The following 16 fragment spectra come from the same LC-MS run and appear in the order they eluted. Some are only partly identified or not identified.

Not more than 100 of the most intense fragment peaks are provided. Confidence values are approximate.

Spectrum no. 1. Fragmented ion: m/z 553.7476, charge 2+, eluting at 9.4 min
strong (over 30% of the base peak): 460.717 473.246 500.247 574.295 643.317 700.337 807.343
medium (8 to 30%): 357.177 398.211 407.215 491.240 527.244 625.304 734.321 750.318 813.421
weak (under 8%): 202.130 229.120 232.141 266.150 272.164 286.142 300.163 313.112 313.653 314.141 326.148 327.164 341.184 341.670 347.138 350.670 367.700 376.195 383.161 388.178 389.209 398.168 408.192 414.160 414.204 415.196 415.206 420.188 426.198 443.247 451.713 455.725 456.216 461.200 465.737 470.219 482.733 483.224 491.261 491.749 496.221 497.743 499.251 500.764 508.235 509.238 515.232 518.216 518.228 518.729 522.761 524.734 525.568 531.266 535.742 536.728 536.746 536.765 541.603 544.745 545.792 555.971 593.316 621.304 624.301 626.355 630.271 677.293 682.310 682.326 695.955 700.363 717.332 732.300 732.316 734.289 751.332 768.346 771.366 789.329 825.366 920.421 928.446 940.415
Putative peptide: no reliable match

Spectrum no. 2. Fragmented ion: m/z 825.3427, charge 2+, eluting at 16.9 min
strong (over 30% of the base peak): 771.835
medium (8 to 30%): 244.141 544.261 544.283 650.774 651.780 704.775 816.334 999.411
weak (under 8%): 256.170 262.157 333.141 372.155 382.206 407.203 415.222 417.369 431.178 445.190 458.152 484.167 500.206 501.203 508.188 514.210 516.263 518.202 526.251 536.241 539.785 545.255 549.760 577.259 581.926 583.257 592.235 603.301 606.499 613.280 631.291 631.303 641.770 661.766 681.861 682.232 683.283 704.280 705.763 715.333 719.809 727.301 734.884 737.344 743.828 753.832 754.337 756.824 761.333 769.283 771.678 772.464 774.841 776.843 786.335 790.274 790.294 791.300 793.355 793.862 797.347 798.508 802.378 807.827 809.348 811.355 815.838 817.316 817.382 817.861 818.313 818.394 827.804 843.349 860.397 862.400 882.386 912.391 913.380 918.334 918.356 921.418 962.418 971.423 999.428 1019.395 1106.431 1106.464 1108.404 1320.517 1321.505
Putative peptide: LESDVSTQM[Dioxidation]EYC[Carbamidomethyl]R
Reliability: fairly confident, 90%
Peak labels: 790.29 is y5+, 918.33 is y6+, 1019.40 is y7+, 1106.43 is y8+, 1320.52 is y10+, 704.28 is y11++, 445.19 is b4+, 544.26 is b5+, 631.29 is b6+, 860.40 is b8+, 501.20 is y7-H2O++, 526.25 is b5-H2O+, 613.28 is b6-H2O+, 516.26 is a5+, 603.30 is a6+, 816.33 is prec-H2O++, 704.78 is y11++ M+1

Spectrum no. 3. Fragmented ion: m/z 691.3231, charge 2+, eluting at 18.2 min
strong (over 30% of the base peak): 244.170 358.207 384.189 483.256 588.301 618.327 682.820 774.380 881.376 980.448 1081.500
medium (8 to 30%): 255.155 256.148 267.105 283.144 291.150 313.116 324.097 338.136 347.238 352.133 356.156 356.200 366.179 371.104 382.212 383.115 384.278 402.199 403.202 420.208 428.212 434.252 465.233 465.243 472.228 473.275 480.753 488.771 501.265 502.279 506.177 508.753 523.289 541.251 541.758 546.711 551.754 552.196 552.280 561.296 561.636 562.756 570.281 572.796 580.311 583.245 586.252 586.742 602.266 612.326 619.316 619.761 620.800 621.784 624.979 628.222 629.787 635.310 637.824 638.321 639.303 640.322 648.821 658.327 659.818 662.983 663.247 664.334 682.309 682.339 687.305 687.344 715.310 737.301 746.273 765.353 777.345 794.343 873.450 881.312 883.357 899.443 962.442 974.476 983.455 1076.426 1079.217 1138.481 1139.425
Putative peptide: GGSVTVSC[Carbamidomethyl]P[Oxidation]YNPK
Reliability: leaning, 70%
Alternative assignments: anything else - doubtful, 30%
Peak labels: 244.17 is y2+, 358.21 is y3+, 794.34 is y6+, 881.38 is y7+, 980.45 is y8+, 1081.50 is y9+, 541.25 is y9++, 402.20 is b5+, 501.27 is b6+, 588.30 is b7+, 1138.48 is b11+, 962.44 is y8-H2O+, 283.14 is b4-H2O+, 384.19 is b5-H2O+, 483.26 is b6-H2O+, 570.28 is b7-H2O+, 682.31 is prec-H2O++, 682.82 is prec-NH3++, 541.76 is y9++ M+1

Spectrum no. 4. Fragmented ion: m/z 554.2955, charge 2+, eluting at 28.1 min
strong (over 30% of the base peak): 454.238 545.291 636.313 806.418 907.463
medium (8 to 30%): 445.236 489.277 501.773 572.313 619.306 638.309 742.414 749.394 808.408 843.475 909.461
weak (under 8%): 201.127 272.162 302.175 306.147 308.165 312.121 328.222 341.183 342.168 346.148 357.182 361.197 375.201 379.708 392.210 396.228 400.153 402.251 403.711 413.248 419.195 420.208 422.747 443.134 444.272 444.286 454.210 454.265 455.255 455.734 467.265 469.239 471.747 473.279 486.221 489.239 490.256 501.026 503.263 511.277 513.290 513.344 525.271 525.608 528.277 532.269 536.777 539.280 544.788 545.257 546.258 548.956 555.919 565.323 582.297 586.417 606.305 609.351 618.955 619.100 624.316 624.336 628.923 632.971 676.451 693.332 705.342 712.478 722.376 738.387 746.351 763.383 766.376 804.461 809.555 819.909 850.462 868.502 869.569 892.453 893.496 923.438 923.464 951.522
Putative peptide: SLTGLM[Oxidation]SNIR
Reliability: confident, 99%
Peak labels: 402.25 is y3+, 489.28 is y4+, 636.31 is y5+, 749.39 is y6+, 375.20 is y6++, 806.42 is y7+, 403.71 is y7++, 907.46 is y8+, 454.24 is y8++, 201.13 is b2+, 302.18 is b3+, 619.31 is b6+, 572.31 is y5-CH4SO+, 742.41 is y7-CH4SO+, 445.24 is y8-H2O++, 501.77 is y9-H2O++, 341.18 is b4-H2O+, 454.27 is b5-H2O+, 545.29 is prec-H2O++, 272.16 is internal LTG, 419.20 is internal TGLM[Oxidation]

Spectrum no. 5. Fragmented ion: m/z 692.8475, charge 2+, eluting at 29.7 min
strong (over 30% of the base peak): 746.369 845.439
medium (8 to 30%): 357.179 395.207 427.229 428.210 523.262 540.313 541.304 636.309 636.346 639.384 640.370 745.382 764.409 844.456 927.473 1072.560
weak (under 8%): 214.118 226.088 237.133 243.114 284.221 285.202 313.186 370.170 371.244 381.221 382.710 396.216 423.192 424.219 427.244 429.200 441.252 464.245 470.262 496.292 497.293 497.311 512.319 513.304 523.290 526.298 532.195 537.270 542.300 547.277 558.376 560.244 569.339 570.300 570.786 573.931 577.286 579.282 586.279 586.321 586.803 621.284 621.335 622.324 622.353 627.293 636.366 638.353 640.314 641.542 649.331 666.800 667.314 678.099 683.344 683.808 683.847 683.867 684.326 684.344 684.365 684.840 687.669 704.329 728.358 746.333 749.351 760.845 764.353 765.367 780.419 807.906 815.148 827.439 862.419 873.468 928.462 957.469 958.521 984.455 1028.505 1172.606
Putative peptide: INQ[Deamidated]TYQLQYGR
Reliability: tentative, 55%
Alternative assignments: IN[Deamidated]QTYQLQYGR - tentative, 45%
Peak labels, taking the likeliest candidate: 395.21 is y3+, 523.26 is y4+, 636.35 is y5+, 764.41 is y6+, 382.71 is y6++, 927.47 is y7+, 464.25 is y7++, 1028.51 is y8+, 579.28 is y9++, 636.31 is y10++, 357.18 is b3+, 621.28 is b5+, 749.35 is b6+, 862.42 is b7+, 627.29 is y10-H2O++, 683.85 is prec-H2O++, 684.33 is prec-NH3++

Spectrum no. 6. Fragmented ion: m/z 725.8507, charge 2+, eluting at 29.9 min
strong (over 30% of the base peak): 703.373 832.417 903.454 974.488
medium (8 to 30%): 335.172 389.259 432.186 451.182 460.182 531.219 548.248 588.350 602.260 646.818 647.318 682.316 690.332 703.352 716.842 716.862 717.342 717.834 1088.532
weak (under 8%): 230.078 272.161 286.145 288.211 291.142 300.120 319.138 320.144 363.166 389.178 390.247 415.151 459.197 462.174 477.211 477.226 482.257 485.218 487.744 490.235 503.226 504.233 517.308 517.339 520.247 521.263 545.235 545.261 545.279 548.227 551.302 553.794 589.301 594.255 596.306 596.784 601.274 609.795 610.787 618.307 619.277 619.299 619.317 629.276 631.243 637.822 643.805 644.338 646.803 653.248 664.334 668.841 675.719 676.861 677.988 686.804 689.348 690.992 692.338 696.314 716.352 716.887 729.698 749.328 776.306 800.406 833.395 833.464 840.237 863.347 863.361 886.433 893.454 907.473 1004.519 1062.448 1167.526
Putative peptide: ASGFNAAEDAQTLR
Reliability: confident, 99%
Peak labels: 517.31 is y4+, 588.35 is y5+, 703.37 is y6+, 832.42 is y7+, 903.45 is y8+, 974.49 is y9+, 487.74 is y9++, 1088.53 is y10+, 618.31 is y11++, 646.82 is y12++, 690.33 is y13++, 363.17 is b4+, 477.21 is b5+, 548.25 is b6+, 619.28 is b7+, 863.35 is b9+, 1062.45 is b11+, 886.43 is y8-NH3+, 609.80 is y11-NH3++, 459.20 is b5-H2O+, 460.18 is b5-NH3+, 531.22 is b6-NH3+, 601.27 is b7-H2O+, 602.26 is b7-NH3+, 335.17 is a4+, 716.84 is prec-H2O++, 717.34 is prec-NH3++, 319.14 is internal GFN

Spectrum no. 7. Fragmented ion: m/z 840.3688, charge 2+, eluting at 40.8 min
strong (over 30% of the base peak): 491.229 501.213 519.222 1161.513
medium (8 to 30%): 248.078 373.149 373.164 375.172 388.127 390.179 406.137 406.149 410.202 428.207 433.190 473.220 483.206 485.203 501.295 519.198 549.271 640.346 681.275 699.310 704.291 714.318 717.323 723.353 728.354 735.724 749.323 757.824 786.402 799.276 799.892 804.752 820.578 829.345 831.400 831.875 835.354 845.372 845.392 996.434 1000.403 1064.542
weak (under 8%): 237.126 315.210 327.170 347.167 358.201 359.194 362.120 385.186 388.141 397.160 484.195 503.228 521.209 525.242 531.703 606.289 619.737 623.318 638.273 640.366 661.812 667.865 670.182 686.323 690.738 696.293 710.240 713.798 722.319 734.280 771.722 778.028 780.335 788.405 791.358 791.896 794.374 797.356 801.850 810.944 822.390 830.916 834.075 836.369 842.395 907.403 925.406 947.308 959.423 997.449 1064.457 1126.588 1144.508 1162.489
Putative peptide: GC[Carbamidomethyl]STLPTQNDGPSQAF
Reliability: confident, 99%
Peak labels: 237.13 is y2+, 549.27 is y5+, 606.29 is y6+, 835.35 is y8+, 1064.46 is y10+, 1161.51 is y11+, 406.14 is b4+, 519.22 is b5+, 717.32 is b7+, 845.39 is b8+, 959.42 is b9+, 704.29 is y7-NH3+, 1144.51 is y11-NH3+, 388.13 is b4-H2O+, 501.21 is b5-H2O+, 699.31 is b7-H2O+, 491.23 is a5+

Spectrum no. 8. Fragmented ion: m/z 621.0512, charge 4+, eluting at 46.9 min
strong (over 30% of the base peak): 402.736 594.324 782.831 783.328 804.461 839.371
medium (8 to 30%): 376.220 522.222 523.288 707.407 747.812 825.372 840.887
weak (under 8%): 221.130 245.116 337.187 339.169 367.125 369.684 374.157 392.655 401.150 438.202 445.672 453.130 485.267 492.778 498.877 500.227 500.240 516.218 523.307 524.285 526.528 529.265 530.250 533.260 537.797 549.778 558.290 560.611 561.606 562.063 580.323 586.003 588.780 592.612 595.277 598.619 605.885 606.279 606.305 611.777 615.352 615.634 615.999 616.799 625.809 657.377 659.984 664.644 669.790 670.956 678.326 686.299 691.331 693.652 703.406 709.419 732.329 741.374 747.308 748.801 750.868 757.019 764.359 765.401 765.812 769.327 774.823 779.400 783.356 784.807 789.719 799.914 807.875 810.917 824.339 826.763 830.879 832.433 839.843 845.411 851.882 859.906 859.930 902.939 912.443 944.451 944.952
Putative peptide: KQGDTFSC[Carbamidomethyl]M[Oxidation]VGHEALPLAFTQK
Reliability: fairly confident, 90%
Alternative assignments: KQGDTFSC[Carbamidomethyl]MVGH[Oxidation]EALPLAFTQK - doubtful, 10%
Peak labels, taking the likeliest candidate: 376.22 is y3+, 523.29 is y4+, 594.32 is y5+, 707.41 is y6+, 804.46 is y7+, 402.74 is y7++, 779.40 is y14++, 902.94 is y16++, 530.25 is b5+, 339.17 is b6++, 764.36 is b7+, 747.31 is b13++, 782.83 is b14++, 522.22 is b14+++, 839.37 is b15++, 944.45 is b17++, 616.80 is prec-NH3++++, 747.81 is b13++ M+1, 783.33 is b14++ M+1, 944.95 is b17++ M+1

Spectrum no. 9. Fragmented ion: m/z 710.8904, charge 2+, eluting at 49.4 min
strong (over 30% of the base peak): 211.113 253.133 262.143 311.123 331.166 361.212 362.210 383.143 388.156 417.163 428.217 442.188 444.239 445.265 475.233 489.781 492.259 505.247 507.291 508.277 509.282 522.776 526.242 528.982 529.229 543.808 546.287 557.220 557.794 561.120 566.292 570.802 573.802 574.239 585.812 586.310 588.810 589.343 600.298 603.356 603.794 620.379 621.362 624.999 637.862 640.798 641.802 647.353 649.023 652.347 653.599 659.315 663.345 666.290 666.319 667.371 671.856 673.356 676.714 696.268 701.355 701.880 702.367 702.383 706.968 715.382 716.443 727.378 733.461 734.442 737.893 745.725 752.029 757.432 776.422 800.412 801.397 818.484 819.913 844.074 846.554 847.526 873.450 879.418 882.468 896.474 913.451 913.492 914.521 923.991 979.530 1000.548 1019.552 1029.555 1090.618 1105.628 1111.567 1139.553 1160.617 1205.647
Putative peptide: SKDNELLLFVN[Deamidated]K
Reliability: fairly confident, 85%
Alternative assignments: anything else - doubtful, 15%
Peak labels: 262.14 is y2+, 361.21 is y3+, 508.28 is y4+, 621.36 is y5+, 734.44 is y6+, 847.53 is y7+, 1090.62 is y9+, 1205.65 is y10+, 667.37 is y11++, 331.17 is b3+, 574.24 is b5+, 800.41 is b7+, 913.49 is b8+, 557.22 is b5-NH3+, 896.47 is b8-NH3+, 701.88 is prec-H2O++, 702.37 is prec-NH3++, 702.38 is prec-H2O++ M+1

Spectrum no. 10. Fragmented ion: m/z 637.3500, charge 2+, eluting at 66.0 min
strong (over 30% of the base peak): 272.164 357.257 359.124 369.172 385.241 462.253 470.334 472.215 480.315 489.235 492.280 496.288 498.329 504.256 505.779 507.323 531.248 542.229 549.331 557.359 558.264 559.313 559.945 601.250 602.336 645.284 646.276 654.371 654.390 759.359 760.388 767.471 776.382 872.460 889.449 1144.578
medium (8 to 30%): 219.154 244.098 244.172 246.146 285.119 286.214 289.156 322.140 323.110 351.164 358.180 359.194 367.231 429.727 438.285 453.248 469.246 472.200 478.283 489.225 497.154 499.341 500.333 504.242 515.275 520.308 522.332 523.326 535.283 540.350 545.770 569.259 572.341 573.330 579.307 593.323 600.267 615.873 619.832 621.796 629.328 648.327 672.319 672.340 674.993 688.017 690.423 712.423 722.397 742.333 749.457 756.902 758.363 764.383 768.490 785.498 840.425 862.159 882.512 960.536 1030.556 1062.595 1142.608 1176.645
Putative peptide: IGTIISSLNENL
Reliability: confident, 98%
Peak labels: 246.15 is y2+, 489.24 is y4+, 776.38 is y7+, 889.45 is y8+, 272.16 is b3+, 385.24 is b4+, 498.33 is b5+, 1142.61 is b11+, 472.20 is y4-NH3+, 672.32 is y6-NH3+, 758.36 is y7-H2O+, 759.36 is y7-NH3+, 367.23 is b4-H2O+, 480.32 is b5-H2O+, 654.39 is b7-H2O+, 767.47 is b8-H2O+, 470.33 is a5+

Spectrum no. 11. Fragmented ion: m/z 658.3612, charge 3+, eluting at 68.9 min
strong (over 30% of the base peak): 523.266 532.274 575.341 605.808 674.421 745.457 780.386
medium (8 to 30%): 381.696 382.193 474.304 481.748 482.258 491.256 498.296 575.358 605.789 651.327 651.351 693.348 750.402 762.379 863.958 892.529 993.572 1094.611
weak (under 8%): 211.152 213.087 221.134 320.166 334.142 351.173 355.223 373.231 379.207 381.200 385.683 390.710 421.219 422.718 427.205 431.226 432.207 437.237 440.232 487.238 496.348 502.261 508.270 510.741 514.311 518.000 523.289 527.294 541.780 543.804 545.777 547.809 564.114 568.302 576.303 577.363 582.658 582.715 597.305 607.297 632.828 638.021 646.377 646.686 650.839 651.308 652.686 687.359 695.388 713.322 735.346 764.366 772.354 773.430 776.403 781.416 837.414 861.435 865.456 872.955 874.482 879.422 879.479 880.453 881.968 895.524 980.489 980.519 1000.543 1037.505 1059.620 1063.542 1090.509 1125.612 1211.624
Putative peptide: PLPEAGQSVTTFAVTSVLR
Reliability: confident, 99%
Peak labels: 474.30 is y4+, 575.36 is y5+, 674.42 is y6+, 745.46 is y7+, 373.23 is y7++, 892.53 is y8+, 993.57 is y9+, 1094.61 is y10+, 547.81 is y10++, 881.97 is y17++, 437.24 is b4+, 508.27 is b5+, 693.35 is b7+, 780.39 is b8+, 980.52 is b10+, 872.96 is y17-H2O++, 762.38 is b8-H2O+, 861.44 is b9-H2O+, 1063.54 is b11-H2O+, 652.69 is prec-NH3+++

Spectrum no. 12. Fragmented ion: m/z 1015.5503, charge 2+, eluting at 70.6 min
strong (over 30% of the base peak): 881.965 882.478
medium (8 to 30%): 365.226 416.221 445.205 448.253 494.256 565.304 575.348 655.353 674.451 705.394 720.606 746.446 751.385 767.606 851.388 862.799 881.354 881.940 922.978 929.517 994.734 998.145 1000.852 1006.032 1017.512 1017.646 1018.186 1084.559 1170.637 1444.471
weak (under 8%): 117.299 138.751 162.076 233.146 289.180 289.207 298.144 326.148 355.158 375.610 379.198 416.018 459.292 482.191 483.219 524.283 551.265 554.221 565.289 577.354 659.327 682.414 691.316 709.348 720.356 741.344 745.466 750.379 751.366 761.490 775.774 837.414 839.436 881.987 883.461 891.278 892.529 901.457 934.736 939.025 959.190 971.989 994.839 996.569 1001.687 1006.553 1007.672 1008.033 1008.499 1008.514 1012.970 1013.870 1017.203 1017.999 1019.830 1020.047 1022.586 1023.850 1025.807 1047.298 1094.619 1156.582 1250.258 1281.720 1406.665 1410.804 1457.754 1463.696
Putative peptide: GPLPEAGQSVTTFAVTSVLR
Reliability: tentative, 45%
Alternative assignments: anything else - tentative, 55%
Peak labels: 575.35 is y5+, 745.47 is y7+, 892.53 is y8+, 1094.62 is y10+, 881.97 is y17++, 494.26 is b5+, 565.30 is b6+, 750.38 is b8+, 837.41 is b9+, 929.52 is y18-H2O++, 1006.55 is prec-H2O++

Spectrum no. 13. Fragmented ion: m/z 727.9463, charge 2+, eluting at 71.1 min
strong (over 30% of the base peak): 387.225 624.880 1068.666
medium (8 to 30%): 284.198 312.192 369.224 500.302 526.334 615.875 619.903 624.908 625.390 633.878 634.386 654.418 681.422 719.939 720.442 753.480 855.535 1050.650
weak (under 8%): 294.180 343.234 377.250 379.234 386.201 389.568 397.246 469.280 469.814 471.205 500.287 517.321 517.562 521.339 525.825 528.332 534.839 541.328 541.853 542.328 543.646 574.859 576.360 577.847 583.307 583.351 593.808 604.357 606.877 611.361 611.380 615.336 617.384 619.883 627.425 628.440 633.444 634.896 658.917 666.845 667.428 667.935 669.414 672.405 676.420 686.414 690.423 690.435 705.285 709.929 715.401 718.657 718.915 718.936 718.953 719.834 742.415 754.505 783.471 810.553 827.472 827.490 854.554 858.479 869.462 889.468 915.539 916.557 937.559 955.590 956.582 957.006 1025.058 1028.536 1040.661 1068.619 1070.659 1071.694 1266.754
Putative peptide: LKLGEIVTTIPTIG
Reliability: confident, 99%
Peak labels: 387.23 is y4+, 500.30 is y5+, 541.33 is b5+, 654.42 is b6+, 753.48 is b7+, 377.25 is b7++, 955.59 is b9+, 1068.67 is b10+, 534.84 is b10++, 1266.75 is b12+, 633.88 is b12++, 690.42 is b13++, 583.35 is y6-H2O+, 783.47 is y8-H2O+, 937.56 is b9-H2O+, 1050.65 is b10-H2O+, 525.83 is b10-H2O++, 574.86 is b11-NH3++, 624.88 is b12-H2O++, 681.42 is b13-H2O++, 1040.66 is a10+, 718.94 is prec-H2O++, 294.18 is internal TIP-H2O, 312.19 is internal TIP

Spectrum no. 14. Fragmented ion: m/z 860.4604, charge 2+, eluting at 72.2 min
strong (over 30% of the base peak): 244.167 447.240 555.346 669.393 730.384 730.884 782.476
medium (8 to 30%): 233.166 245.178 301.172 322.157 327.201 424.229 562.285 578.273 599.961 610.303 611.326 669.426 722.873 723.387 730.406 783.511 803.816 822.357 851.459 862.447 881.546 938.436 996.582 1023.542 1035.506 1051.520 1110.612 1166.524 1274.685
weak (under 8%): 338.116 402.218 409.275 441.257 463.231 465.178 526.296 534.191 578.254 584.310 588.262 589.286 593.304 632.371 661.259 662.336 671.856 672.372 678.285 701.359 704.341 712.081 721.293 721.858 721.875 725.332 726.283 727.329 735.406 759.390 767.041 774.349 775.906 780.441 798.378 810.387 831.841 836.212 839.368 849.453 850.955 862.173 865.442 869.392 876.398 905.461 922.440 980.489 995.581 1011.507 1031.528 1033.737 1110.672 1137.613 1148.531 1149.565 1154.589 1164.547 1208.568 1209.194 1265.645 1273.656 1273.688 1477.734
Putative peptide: FLWYN[Deamidated]NVINPTLPK
Reliability: fairly confident, 85%
Alternative assignments: FLWYNN[Deamidated]VINPTLPK - doubtful, 15%
Peak labels, taking the likeliest candidate: 244.17 is y2+, 555.35 is y5+, 669.39 is y6+, 782.48 is y7+, 881.55 is y8+, 995.58 is y9+, 1110.61 is y10+, 1273.69 is y11+, 730.38 is y12++, 447.24 is b3+, 610.30 is b4+, 725.33 is b5+, 839.37 is b6+, 938.44 is b7+, 1051.52 is b8+, 721.88 is y12-NH3++, 822.36 is b6-NH3+, 1148.53 is b9-NH3+, 233.17 is a2+, 851.46 is prec-H2O++, 327.20 is internal NVI, 463.23 is internal LWY, 465.18 is internal WYN[Deamidated]

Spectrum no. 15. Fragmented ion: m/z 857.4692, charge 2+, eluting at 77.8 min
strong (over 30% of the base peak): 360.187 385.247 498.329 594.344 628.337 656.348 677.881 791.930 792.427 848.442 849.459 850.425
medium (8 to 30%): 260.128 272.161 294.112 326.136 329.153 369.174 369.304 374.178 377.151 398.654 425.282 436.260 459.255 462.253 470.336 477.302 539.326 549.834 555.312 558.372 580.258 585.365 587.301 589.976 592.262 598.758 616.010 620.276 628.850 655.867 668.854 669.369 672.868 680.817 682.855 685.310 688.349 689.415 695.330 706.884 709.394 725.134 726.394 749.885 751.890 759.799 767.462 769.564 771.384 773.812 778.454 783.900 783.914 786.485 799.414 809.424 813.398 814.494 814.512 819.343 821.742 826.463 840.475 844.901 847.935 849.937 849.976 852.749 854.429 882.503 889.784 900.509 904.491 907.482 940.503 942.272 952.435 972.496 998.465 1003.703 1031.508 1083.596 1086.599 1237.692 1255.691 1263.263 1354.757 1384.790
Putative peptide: IGTIISSLNENLVNNL
Reliability: leaning, 75%
Alternative assignments: anything else - doubtful, 25%
Peak labels: 360.19 is y3+, 459.26 is y4+, 272.16 is b3+, 385.25 is b4+, 498.33 is b5+, 585.37 is b6+, 1255.69 is b12+, 1354.76 is b13+, 555.31 is y5-NH3+, 767.46 is b8-H2O+, 882.50 is b9-NH3+, 1237.69 is b12-H2O+, 470.34 is a5+

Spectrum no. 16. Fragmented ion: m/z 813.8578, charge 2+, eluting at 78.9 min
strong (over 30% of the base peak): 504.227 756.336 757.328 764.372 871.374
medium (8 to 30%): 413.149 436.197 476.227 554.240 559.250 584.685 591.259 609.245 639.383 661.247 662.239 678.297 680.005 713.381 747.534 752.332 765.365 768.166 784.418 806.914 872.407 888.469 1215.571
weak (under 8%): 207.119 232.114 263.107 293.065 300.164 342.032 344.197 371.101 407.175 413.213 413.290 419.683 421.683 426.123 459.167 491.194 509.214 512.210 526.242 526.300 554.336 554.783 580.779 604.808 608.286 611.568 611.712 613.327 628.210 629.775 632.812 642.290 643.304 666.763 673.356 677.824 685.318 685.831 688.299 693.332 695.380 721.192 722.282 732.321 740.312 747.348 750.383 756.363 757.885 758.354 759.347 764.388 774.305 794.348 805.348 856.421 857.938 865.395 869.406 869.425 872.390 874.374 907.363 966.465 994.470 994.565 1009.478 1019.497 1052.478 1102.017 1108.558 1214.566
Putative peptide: APC[Carbamidomethyl]NW[Dioxidation]PLPFVC[Carbamidomethyl]SF
Reliability: doubtful, 35%
Alternative assignments: anything else - leaning, 65%
Peak labels: 413.15 is y3+, 512.21 is y4+, 756.34 is y6+, 869.43 is y7+, 966.47 is y8+, 661.25 is b5+, 871.37 is b7+, 1214.57 is b10+, 805.35 is prec-NH3++, 344.20 is internal PFV, 407.18 is internal FVC[Carbamidomethyl], 504.23 is internal PFVC[Carbamidomethyl], 554.34 is internal PLPFV, 591.26 is internal PFVC[Carbamidomethyl]S

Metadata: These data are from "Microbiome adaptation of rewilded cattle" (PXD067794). Biological source: Bos taurus. The study examines the gut microbiome of a herd of rewilded cattle foraging on forest plants, grasses and seaweeds, using metagenomics, metaproteomics and plant DNA sequencing. Faecal samples from one collection period were analysed by metaproteomics to see which forages are digested and how microbial functions look. Sample details: material: feces; setting: rewilded free-ranging herd, forest and coastal foraging; extract: microbial cell protein, in-gel tryptic digest. Digestion was done with trypsin. Source instrument: timsTOF Pro.